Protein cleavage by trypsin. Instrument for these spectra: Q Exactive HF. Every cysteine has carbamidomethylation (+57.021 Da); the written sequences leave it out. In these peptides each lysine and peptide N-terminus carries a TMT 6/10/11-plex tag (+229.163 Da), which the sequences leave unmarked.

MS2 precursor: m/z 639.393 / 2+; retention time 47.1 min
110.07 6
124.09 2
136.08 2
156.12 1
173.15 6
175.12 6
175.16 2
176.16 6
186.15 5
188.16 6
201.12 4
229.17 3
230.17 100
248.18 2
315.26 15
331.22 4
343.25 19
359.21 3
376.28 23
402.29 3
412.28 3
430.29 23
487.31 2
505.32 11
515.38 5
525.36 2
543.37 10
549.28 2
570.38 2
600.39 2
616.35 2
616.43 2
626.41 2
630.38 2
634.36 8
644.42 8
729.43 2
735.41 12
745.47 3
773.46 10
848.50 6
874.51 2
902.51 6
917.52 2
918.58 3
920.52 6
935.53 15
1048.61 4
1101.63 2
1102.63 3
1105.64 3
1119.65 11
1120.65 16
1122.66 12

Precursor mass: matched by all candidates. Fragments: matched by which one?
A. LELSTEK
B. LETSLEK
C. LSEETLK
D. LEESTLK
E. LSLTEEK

E
Matched ions (b and y): 6 for A, 6 for B, 6 for C, 4 for D and 12 for E.

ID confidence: 0.99
Peak assignments: [(230.17, "whole tag"), (376.28, "y1"), (430.29, "b2"), (343.25, "b1"), (315.26, "a1"), (935.53, "y6"), (735.41, "y4"), (505.32, "y2"), (773.46, "b5"), (543.37, "b3"), (644.42, "b4"), (634.36, "y3"), (902.51, "b6"), (848.50, "y5"), (515.38, "a3"), (201.12, "int(SL)"), (402.29, "a2"), (745.47, "a5"), (412.28, "b2-H2O"), (874.51, "a6"), (626.41, "b4-H2O"), (616.35, "y3-H2O"), (630.38, "precursor-H2O++"), (917.52, "y6-H2O"), (525.36, "b3-H2O"), (616.43, "a4"), (487.31, "y2-H2O")]